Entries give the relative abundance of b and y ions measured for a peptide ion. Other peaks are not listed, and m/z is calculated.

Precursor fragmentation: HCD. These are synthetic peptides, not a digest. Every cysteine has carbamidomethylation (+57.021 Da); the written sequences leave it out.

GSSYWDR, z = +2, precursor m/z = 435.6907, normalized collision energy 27
MZ=145.061 | rel=16 | label=b2
MZ=175.119 | rel=19 | label=y1
MZ=232.093 | rel=2 | label=b3
MZ=290.146 | rel=17 | label=y2
MZ=320.148 | rel=8 | label=y4(2+)
MZ=363.664 | rel=3 | label=y5(2+)
MZ=407.180 | rel=1 | label=y6(2+)
MZ=476.225 | rel=100 | label=y3
MZ=639.289 | rel=48 | label=y4
MZ=726.321 | rel=63 | label=y5

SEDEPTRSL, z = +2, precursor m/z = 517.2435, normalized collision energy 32
MZ=132.102 | rel=28 | label=y1
MZ=217.082 | rel=45 | label=b2
MZ=332.109 | rel=28 | label=b3
MZ=573.336 | rel=100 | label=y5
MZ=702.378 | rel=23 | label=y6
MZ=817.405 | rel=80 | label=y7

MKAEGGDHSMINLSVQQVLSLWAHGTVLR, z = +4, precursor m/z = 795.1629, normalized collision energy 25
MZ=175.119 | rel=9 | label=y1
MZ=260.143 | rel=16 | label=b2
MZ=413.679 | rel=7 | label=b8(2+)
MZ=457.195 | rel=14 | label=b9(2+)
MZ=470.262 | rel=8 | label=y8(2+)
MZ=522.716 | rel=8 | label=b10(2+)
MZ=545.341 | rel=12 | label=y5
MZ=570.320 | rel=10 | label=y10(2+)
MZ=579.258 | rel=23 | label=b11(2+)
MZ=626.862 | rel=22 | label=y11(2+)
MZ=636.279 | rel=30 | label=b12(2+)
MZ=636.367 | rel=9 | label=y17(3+)
MZ=676.396 | rel=15 | label=y12(2+)
MZ=682.399 | rel=17 | label=y6
MZ=692.821 | rel=46 | label=b13(2+)
MZ=736.337 | rel=29 | label=b14(2+)
MZ=740.425 | rel=22 | label=y13(2+)
MZ=753.437 | rel=18 | label=y7
MZ=785.871 | rel=19 | label=b15(2+)
MZ=804.454 | rel=37 | label=y14(2+)
MZ=849.901 | rel=12 | label=b16(2+)
MZ=853.989 | rel=35 | label=y15(2+)
MZ=897.505 | rel=56 | label=y16(2+)
MZ=906.810 | rel=9 | label=y25(3+)
MZ=913.930 | rel=20 | label=b17(2+)
MZ=939.516 | rel=19 | label=y8
MZ=949.824 | rel=7 | label=y26(3+)
MZ=954.047 | rel=24 | label=y17(2+)
MZ=963.464 | rel=15 | label=b18(2+)
MZ=973.503 | rel=100 | label=y27(3+)
MZ=1011.068 | rel=46 | label=y18(2+)
MZ=1016.201 | rel=20 | label=y28(3+)
MZ=1063.522 | rel=8 | label=b20(2+)
MZ=1067.610 | rel=10 | label=y19(2+)
MZ=1139.632 | rel=11 | label=y10
MZ=1252.716 | rel=13 | label=y11

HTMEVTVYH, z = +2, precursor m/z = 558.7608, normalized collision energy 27
MZ=156.077 | rel=100 | label=y1
MZ=239.114 | rel=19 | label=b2
MZ=319.140 | rel=21 | label=y2
MZ=350.160 | rel=3 | label=b6(2+)
MZ=370.154 | rel=2 | label=b3
MZ=418.208 | rel=3 | label=y3
MZ=499.197 | rel=3 | label=b4
MZ=519.256 | rel=3 | label=y4
MZ=598.265 | rel=4 | label=b5
MZ=618.325 | rel=3 | label=y5
MZ=699.313 | rel=5 | label=b6
MZ=747.367 | rel=4 | label=y6
MZ=798.381 | rel=9 | label=b7
MZ=878.408 | rel=16 | label=y7
MZ=961.445 | rel=18 | label=b8
MZ=979.455 | rel=14 | label=y8

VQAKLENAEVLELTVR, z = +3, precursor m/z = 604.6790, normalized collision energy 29
MZ=175.119 | rel=8 | label=y1
MZ=228.134 | rel=22 | label=b2
MZ=274.187 | rel=6 | label=y2
MZ=299.171 | rel=5 | label=b3
MZ=365.727 | rel=7 | label=y6(2+)
MZ=375.235 | rel=23 | label=y3
MZ=392.222 | rel=3 | label=b7(2+)
MZ=415.261 | rel=3 | label=y7(2+)
MZ=427.266 | rel=1 | label=b4
MZ=427.740 | rel=12 | label=b8(2+)
MZ=488.319 | rel=47 | label=y4
MZ=492.261 | rel=38 | label=b9(2+)
MZ=540.350 | rel=2 | label=b5
MZ=541.796 | rel=12 | label=b10(2+)
MZ=572.322 | rel=1 | label=y10(2+)
MZ=598.338 | rel=3 | label=b11(2+)
MZ=617.362 | rel=86 | label=y5
MZ=662.859 | rel=1 | label=b12(2+)
MZ=669.393 | rel=5 | label=b6
MZ=730.446 | rel=100 | label=y6
MZ=769.925 | rel=4 | label=b14(2+)
MZ=783.436 | rel=7 | label=b7
MZ=792.951 | rel=20 | label=y14(2+)
MZ=829.514 | rel=48 | label=y7
MZ=854.473 | rel=13 | label=b8
MZ=856.981 | rel=4 | label=y15(2+)
MZ=958.557 | rel=15 | label=y8
MZ=983.516 | rel=37 | label=b9
MZ=1082.584 | rel=14 | label=b10
MZ=1143.637 | rel=2 | label=y10
MZ=1195.668 | rel=1 | label=b11
MZ=1272.679 | rel=1 | label=y11
MZ=1324.711 | rel=1 | label=b12
MZ=1385.763 | rel=2 | label=y12

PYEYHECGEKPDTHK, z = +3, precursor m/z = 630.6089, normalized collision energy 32
MZ=147.113 | rel=78 | label=y1
MZ=261.123 | rel=86 | label=b2
MZ=284.172 | rel=30 | label=y2
MZ=345.648 | rel=8 | label=b5(2+)
MZ=385.219 | rel=65 | label=y3
MZ=390.166 | rel=53 | label=b3
MZ=410.169 | rel=12 | label=b6(2+)
MZ=518.695 | rel=7 | label=b8(2+)
MZ=536.248 | rel=14 | label=y9(2+)
MZ=553.229 | rel=15 | label=b4
MZ=597.299 | rel=100 | label=y5
MZ=600.769 | rel=19 | label=y10(2+)
MZ=647.264 | rel=16 | label=b10(2+)
MZ=669.299 | rel=64 | label=y11(2+)
MZ=690.288 | rel=26 | label=b5
MZ=725.394 | rel=22 | label=y6
MZ=750.830 | rel=67 | label=y12(2+)
MZ=753.304 | rel=20 | label=b12(2+)
MZ=815.352 | rel=91 | label=y13(2+)
MZ=819.331 | rel=15 | label=b6
MZ=872.357 | rel=19 | label=b14(2+)
MZ=896.883 | rel=89 | label=y14(2+)
MZ=911.458 | rel=16 | label=y8
MZ=1071.489 | rel=37 | label=y9
MZ=1165.426 | rel=24 | label=b9
MZ=1200.531 | rel=28 | label=y10

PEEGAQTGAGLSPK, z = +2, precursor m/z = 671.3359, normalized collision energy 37
MZ=147.113 | rel=37 | label=y1
MZ=227.103 | rel=100 | label=b2
MZ=244.166 | rel=91 | label=y2
MZ=331.198 | rel=37 | label=y3
MZ=356.145 | rel=37 | label=b3
MZ=413.167 | rel=9 | label=b4
MZ=501.303 | rel=32 | label=y5
MZ=572.340 | rel=11 | label=y6
MZ=629.362 | rel=31 | label=y7
MZ=730.409 | rel=37 | label=y8
MZ=858.468 | rel=17 | label=y9
MZ=929.505 | rel=9 | label=y10
MZ=986.527 | rel=34 | label=y11
MZ=1115.569 | rel=25 | label=y12
MZ=1244.612 | rel=15 | label=y13